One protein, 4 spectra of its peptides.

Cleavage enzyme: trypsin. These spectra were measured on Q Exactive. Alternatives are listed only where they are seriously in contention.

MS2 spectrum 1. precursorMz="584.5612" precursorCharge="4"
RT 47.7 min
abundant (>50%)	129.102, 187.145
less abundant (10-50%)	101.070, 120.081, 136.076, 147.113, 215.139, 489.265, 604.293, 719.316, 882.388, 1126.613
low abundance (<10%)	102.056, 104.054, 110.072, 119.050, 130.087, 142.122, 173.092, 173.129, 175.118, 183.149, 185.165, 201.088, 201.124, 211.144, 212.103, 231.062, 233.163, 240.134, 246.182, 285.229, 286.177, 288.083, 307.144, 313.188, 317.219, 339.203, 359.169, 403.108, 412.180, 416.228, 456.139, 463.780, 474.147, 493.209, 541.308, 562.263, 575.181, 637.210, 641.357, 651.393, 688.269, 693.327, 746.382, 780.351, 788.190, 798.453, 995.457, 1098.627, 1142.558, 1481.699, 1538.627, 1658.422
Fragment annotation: y1+ +K at 147.113, y2+ +V at 246.182, y3+ +A at 317.219, y5+ +GD at 489.265, y6+ +D at 604.293, y7+ +D at 719.316, y8+ +Y at 882.388, y9+ +I at 995.457, y10+ +F at 1142.558, b2+ +TI at 215.139, b3+ +A at 286.177, y1-H2O+ at 129.102, y1-NH3+ at 130.087, a2+ at 187.145, int. AE-CO at 173.092, int. PL-CO at 183.149, int. AE at 201.088, int. PL at 211.144, int. DD at 231.062, int. DDG at 288.083, int. KPS at 313.188, int. PLQ at 339.203, int. DDGD at 403.108, Imm-Q at 101.070, Imm-E at 102.056, Imm-F at 120.081, Imm-Y at 136.076
Proposed peptide: TIAEKPSKPLQFIYDDGDAVK - very high

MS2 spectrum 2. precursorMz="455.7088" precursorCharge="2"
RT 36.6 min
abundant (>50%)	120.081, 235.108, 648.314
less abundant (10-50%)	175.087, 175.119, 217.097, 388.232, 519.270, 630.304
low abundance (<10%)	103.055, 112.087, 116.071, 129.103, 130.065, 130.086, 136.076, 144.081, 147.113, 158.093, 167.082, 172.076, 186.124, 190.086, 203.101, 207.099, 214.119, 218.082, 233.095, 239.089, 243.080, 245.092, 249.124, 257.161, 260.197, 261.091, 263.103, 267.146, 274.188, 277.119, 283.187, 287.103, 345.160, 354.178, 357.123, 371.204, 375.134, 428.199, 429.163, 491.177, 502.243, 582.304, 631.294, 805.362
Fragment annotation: y1+ +R at 175.119, y2+ +V at 274.188, y3+ +N at 388.232, y4+ +M at 519.270, y5+ +E at 648.314, b2+ +DF at 263.103, y1-NH3+ at 158.093, y2-NH3+ at 257.161, y3-NH3+ at 371.204, y4-NH3+ at 502.243, y5-H2O+ at 630.304, y5-NH3+ at 631.294, b2-H2O+ at 245.092, a2+ at 235.108, int. NV-CO at 186.124, int. NV at 214.119, int. EM-CO at 233.095, int. EM-H2O at 243.080, int. FE-CO at 249.124, int. EM at 261.091, int. FE at 277.119, int. MNV at 345.160, int. EMN-H2O at 357.123, int. EMN at 375.134, Imm-R-NH3 at 112.087, Imm-F at 120.081
Proposed peptide: DFEMNVR - very high

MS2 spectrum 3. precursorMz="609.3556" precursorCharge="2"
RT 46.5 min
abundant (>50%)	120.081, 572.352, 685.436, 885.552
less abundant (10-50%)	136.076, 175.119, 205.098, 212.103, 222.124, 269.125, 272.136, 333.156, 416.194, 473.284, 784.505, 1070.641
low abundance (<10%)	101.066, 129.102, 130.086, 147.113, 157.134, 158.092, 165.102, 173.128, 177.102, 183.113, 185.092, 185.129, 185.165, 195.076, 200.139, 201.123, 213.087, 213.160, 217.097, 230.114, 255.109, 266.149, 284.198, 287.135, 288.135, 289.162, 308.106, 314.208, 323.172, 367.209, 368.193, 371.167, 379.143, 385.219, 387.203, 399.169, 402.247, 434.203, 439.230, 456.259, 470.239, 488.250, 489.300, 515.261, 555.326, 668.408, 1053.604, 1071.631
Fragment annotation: y1+ +R at 175.119, y2+ +N at 289.162, y3+ +L at 402.247, y4+ +A at 473.284, y5+ +V at 572.352, y6+ +I at 685.436, y7+ +V at 784.505, y8+ +T at 885.552, y10+ +GQ at 1070.641, b2+ +FG at 205.098, b3+ +Q at 333.156, b4+ +T at 434.203, y1-NH3+ at 158.092, y2-NH3+ at 272.136, y3-NH3+ at 385.219, y4-NH3+ at 456.259, y5-NH3+ at 555.326, y6-NH3+ at 668.408, y10-NH3+ at 1053.604, b4-H2O+ at 416.194, b5-H2O+ at 515.261, a2+ at 177.102, int. AL-CO at 157.134, int. TV-CO at 173.128, int. TV-H2O at 183.113, int. AL at 185.129, int. VI-CO at 185.165, int. TV at 201.123, int. QT-H2O at 212.103, int. VI at 213.160, int. QT at 230.114, int. GQT-H2O at 269.125, int. IVA at 284.198, int. GQT at 287.135, int. TVI at 314.208, Imm-F at 120.081
Proposed peptide: FGQTVIVALNR - very high

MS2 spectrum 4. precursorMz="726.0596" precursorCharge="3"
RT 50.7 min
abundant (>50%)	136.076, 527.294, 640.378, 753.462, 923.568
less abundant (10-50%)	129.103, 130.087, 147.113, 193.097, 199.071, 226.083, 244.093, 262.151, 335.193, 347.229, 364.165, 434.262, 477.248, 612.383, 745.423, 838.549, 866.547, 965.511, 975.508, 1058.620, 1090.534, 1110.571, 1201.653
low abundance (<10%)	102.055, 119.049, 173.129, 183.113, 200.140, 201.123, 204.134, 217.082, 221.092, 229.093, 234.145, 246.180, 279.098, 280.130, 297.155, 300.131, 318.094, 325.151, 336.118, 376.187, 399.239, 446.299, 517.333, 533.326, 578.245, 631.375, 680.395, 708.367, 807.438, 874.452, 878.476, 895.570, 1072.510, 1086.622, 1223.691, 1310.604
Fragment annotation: y1+ +K at 147.113, y2+ +V at 246.180, y3+ +T at 347.229, y4+ +V at 446.299, y5+ +A at 517.333, y6+ +N at 631.375, y7+ +N at 745.423, y8+ +E at 874.452, y9+ +T at 975.508, y10+ +D at 1090.534, y12+ +GY at 1310.604, b3+ +RIE at 399.239, b4+ +Q at 527.294, b5+ +I at 640.378, b6+ +I at 753.462, b7+ +L at 866.547, b8+ +G at 923.568, b9+ +Y at 1086.622, b10+ +D at 1201.653, y1-H2O+ at 129.103, y1-NH3+ at 130.087, y10-H2O+ at 1072.510, a5+ at 612.383, a7+ at 838.549, a8+ at 895.570, int. VT-CO at 173.129, int. VT-H2O at 183.113, int. GY-CO at 193.097, int. DT-H2O at 199.071, int. VT at 201.123, int. DT at 217.082, int. GY at 221.092, int. EN-H2O at 226.083, int. NN at 229.093, int. EN at 244.093, int. YD at 279.098, int. NNA at 300.131, int. GYD at 336.118, Imm-E at 102.055, Imm-Y at 136.076
Proposed peptide: RIEQIILGYDTENNAVTVK - very high

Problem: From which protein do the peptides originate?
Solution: Formate--tetrahydrofolate ligase (fhs, S6A2T9, Treponema pedis).

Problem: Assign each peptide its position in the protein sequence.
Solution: RIEQIILGYDTENNAVTVK (177-195), FGQTVIVALNR (329-339), TIAEKPSKPLQFIYDDGDAVK (385-405), DFEMNVR (465-471).

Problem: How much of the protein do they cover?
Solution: Of the 515 residues in the protein, the peptides cover 58, or 11%.